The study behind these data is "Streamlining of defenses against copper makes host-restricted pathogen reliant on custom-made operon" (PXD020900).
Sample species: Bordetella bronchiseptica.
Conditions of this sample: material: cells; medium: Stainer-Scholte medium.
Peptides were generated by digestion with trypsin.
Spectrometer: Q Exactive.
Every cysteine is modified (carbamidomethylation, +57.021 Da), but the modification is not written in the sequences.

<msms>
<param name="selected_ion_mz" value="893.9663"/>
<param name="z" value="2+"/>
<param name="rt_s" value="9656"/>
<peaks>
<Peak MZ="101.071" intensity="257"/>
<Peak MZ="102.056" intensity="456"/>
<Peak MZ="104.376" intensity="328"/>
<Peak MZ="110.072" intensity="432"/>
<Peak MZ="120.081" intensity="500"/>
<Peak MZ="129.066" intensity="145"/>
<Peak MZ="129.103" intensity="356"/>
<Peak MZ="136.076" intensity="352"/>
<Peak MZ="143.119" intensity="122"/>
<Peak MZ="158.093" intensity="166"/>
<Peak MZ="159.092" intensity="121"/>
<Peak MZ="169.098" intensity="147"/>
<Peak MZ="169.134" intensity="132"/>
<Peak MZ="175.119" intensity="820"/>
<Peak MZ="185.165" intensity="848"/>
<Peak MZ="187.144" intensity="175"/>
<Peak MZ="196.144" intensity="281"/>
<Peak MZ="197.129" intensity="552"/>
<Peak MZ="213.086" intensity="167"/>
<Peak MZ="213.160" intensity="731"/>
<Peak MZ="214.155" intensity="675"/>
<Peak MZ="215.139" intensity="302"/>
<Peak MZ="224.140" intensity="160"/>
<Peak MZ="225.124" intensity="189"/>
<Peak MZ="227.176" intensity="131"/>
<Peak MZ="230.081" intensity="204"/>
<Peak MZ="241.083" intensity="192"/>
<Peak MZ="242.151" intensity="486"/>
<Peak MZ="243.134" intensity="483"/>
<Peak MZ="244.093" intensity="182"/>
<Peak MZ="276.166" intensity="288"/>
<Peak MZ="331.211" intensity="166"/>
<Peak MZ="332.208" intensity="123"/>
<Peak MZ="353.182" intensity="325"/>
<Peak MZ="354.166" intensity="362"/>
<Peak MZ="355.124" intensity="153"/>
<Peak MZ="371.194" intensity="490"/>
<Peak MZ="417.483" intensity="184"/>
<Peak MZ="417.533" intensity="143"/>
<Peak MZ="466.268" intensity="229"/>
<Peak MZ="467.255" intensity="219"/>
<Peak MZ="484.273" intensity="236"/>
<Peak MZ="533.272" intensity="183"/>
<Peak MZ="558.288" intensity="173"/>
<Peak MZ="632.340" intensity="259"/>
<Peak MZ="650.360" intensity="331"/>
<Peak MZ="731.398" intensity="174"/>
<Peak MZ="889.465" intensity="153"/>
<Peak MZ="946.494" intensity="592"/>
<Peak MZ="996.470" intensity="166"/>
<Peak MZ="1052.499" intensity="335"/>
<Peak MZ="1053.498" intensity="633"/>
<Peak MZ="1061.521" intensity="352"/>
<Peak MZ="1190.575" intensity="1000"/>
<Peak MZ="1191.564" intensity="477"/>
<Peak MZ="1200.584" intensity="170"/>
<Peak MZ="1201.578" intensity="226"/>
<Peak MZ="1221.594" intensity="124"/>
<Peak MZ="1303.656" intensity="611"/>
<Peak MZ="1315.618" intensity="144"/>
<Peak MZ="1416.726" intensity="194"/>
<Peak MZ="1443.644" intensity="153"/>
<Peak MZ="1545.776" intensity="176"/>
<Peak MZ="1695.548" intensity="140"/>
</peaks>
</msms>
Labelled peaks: 101.071 (a1); 102.056 (imm(E)); 158.093 (y1-17); 175.119 (y1); 214.155 (a2); 215.139 (internal IE-28); 224.140 (b2-18); 225.124 (b2-17); 227.176 (internal LI); 242.151 (b2); 243.134 (internal IE); 276.166 (y2); 353.182 (b3-18); 354.166 (b3-17); 371.194 (b3); 466.268 (b4-18); 467.255 (b4-17); 484.273 (b4); 533.272 (y4); 632.340 (y5); 731.398 (y6); 889.465 (y8); 946.494 (y9); 1061.521 (y10); 1190.575 (y11); 1303.656 (y12); 1416.726 (y13); 1545.776 (y14)
Best hit: QIELIEDGGTVVQETR
Certainty: near certain
Modified residues: none
Error: +4.0 ppm
Share of listed intensity explained: 50%
Protein match: Aspartyl/glutamyl-tRNA(Asn/Gln) amidotransferase subunit B (gatB, Q7WEV0)
Neutral mass: 1785.918 Da
Order not fixed by the main ion series: Q1-I2, G9-T10, Q13-E14